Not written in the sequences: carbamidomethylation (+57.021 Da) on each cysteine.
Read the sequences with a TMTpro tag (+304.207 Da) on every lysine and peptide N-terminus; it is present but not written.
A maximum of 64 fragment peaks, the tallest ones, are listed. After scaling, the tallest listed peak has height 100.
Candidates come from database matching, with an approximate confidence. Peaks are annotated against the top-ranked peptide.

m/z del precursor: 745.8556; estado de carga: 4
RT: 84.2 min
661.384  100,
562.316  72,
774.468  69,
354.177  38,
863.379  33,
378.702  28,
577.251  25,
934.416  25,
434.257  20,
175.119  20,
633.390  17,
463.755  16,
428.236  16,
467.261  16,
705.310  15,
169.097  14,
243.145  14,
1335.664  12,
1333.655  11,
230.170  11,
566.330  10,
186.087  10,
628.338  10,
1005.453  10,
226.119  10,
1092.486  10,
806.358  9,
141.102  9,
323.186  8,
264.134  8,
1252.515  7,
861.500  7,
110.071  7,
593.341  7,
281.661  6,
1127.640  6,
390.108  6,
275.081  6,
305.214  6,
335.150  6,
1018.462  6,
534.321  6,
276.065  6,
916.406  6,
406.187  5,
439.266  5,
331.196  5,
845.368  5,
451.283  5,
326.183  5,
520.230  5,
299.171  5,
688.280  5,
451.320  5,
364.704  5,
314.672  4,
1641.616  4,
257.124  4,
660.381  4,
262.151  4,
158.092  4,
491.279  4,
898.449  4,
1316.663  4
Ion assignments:
m/z 175.119: y1
m/z 335.150: y2
m/z 406.187: y3
m/z 520.230: y4
m/z 577.251: y5
m/z 705.310: y6
m/z 806.358: y7
m/z 863.379: y8
m/z 934.416: y9
m/z 1005.453: y10
m/z 1092.486: y11
m/z 1252.515: y12
m/z 1641.616: y15
m/z 434.257: b1
m/z 562.316: b2
m/z 661.384: b3
m/z 774.468: b4
m/z 1127.640: b8
m/z 158.092: y1-NH3
m/z 688.280: y6-NH3
m/z 845.368: y8-H2O
m/z 916.406: y9-H2O
m/z 534.321: a2
m/z 633.390: a3
m/z 141.102: internal-PA-CO
m/z 169.097: internal-PA
m/z 186.087: internal-GQ
m/z 226.119: internal-PAG
m/z 257.124: internal-AGQ
m/z 275.081: internal-NC
m/z 276.065: internal-CD
m/z 299.171: internal-GQI
m/z 354.177: internal-PAGQ
m/z 390.108: internal-NCD
m/z 467.261: internal-PAGQI
m/z 566.330: internal-PAGQIV
m/z 305.214: whole tag
Top candidate: EQVLPAGQIVNCDCSAAGTQGNACR (very strong)
Chemical formula: C113[13C]7H199N37[15N]2O43S3
Monoisotopic mass: 2979.3922 Da
Share of listed intensity explained: 74%
Bonds covered: 18 of 24
From protein: Laminin subunit alpha-5 (LAMA5, O15230)
Protein's organism: Homo sapiens
Measured neutral mass: 2979.393 Da
Stretches of unproven order: P5-Q8, I9-V10, N11-D13

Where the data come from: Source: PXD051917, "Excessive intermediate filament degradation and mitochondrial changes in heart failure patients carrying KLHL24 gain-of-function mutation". Derived from Homo sapiens. The protease used was trypsin. Note that the data were acquired on Orbitrap Exploris 480 with HCD fragmentation.